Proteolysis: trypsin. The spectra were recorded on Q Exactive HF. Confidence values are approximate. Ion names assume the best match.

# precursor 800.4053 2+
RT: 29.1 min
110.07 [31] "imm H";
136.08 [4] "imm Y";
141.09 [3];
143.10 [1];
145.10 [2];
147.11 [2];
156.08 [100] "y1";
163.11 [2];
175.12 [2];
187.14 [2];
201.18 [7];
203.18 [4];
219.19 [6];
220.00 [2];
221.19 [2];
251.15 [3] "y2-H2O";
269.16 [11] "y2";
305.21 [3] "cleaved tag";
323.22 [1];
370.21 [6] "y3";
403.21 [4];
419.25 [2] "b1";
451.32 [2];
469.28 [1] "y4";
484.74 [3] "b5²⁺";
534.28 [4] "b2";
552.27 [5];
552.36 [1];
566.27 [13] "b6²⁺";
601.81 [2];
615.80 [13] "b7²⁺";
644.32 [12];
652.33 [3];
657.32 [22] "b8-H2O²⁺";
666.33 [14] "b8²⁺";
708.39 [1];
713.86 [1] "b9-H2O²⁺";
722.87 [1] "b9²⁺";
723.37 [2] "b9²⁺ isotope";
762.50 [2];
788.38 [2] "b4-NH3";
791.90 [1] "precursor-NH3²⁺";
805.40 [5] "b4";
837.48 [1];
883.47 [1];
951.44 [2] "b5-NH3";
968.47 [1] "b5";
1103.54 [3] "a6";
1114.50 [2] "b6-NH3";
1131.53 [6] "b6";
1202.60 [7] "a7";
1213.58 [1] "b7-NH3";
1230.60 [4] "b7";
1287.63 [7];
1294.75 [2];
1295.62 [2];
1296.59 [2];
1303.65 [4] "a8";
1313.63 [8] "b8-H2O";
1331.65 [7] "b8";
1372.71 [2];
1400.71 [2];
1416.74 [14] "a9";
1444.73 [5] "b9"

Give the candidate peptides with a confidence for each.
- (itraq8)-NDRDYYVTIH, very high, 99%

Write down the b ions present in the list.
b1, b2, b4, b5, b6, b7, b8 and b9.